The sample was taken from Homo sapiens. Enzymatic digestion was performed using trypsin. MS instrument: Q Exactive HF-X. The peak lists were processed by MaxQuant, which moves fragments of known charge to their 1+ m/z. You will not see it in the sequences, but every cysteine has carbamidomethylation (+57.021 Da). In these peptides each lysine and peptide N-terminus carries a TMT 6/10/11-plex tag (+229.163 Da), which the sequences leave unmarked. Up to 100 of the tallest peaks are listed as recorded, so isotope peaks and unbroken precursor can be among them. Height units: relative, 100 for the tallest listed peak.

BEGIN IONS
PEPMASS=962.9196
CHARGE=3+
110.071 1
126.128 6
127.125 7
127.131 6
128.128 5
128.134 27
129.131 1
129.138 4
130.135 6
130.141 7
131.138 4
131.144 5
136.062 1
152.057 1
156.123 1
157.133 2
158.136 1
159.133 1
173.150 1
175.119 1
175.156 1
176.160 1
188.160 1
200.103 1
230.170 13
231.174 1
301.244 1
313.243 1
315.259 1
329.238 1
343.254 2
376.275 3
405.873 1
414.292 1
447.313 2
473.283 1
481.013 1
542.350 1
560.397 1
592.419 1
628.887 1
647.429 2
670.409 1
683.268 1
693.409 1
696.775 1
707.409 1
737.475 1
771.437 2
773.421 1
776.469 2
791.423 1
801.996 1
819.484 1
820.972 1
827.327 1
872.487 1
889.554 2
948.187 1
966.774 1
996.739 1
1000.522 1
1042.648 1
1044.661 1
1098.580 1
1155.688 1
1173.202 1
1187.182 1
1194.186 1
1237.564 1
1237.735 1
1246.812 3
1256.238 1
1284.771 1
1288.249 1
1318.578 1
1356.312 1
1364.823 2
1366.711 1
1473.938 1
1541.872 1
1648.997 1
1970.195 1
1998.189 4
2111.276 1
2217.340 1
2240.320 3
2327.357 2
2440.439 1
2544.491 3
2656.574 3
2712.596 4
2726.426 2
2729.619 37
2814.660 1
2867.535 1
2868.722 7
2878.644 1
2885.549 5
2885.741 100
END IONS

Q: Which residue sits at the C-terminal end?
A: K, that is, lysine.

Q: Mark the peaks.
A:
| m/z | ion |
|---|---|
| 376.275 | y1 +K |
| 447.313 | y2 +A |
| 560.397 | y3 +L |
| 647.429 | y4 +S |
| 776.469 | y5 +E |
| 889.554 | y6 +I |
| 1246.812 | y7 +K |
| 1473.938 | y9 +QV |
| 737.475 | y9++ |
| 801.996 | y10++ +E |
| 1044.661 | y12++ +KQ |
| 2217.340 | y13 +E |
| 1173.202 | y14++ +Q |
| 2544.491 | y16 +AQ |
| 343.254 | b1 +L |
| 414.292 | b2 +A |
| 542.350 | b3 +Q |
| 670.409 | b4 +Q |
| 1284.771 | b7 +EKQ |
| 707.409 | b8++ +E |
| 1541.872 | b9 +Q |
| 771.437 | b9++ |
| 820.972 | b10++ +V |
| 1998.189 | b11 +K |
| 2111.276 | b12 +I |
| 2240.320 | b13 +E |
| 2327.357 | b14 +S |
| 2440.439 | b15 +L |
| 1256.238 | b16++ +A |
| 315.259 | a1 |
| 1970.195 | a11 |
| 230.170 | cleaved tag |
| 126.128 | reporter |
| 127.125 | reporter |
| 127.131 | reporter |
| 128.128 | reporter |
| 128.134 | reporter |
| 129.131 | reporter |
| 129.138 | reporter |
| 130.135 | reporter |
| 130.141 | reporter |
| 131.138 | reporter |
| 131.144 | reporter |
| 231.174 | cleaved tag isotope |

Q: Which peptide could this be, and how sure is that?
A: {"LAQQEKQEQVKIESLAK": "very strong"}